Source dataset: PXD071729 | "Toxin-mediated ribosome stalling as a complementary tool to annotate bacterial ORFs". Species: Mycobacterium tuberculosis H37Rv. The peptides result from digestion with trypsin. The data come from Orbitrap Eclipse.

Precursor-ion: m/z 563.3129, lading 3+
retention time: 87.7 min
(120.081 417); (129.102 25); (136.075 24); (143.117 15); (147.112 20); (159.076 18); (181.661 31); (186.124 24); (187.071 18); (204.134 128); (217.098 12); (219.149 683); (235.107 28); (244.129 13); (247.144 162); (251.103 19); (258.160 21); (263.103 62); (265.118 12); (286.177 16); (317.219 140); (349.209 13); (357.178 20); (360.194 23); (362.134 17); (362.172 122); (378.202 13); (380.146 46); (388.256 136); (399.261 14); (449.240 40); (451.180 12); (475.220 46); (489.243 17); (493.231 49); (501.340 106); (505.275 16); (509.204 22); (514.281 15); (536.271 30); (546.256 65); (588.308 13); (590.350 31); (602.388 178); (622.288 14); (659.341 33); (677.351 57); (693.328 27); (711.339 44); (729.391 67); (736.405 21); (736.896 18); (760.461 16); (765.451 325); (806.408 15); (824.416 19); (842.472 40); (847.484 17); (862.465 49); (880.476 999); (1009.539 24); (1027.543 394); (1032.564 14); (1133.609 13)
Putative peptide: DAVAVVTGGASGLGLATTK
P(correct): 90%
Calculated monoisotopic mass: 1686.9152 Da
Error: +1.0 ppm
Matched intensity: 4%
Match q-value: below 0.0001
From protein: Uncharacterized oxidoreductase Rv1144 (Rv1144, P9WGQ7)
Position in protein: 5-23
Neutral mass: 1686.917 Da
Interpreted peaks: 129.102 = y1-H2O; 147.112 = y1; 159.076 = a2; 187.071 = b2; 258.160 = y5-H2O 2+; 349.209 = y3; 357.178 = b4; 590.350 = y6; 760.461 = y8; 847.484 = y9; 1032.564 = y12; 1133.609 = y13
Probably mixed in: VFDYTLAIGK (2+, m/z 563.81): 204.134 = y2; 247.144 = b2; 317.219 = y3; 362.172 = b3; 388.256 = y4; 501.340 = y5; 602.388 = y6; 765.451 = y7; 880.476 = y8; 1027.543 = y9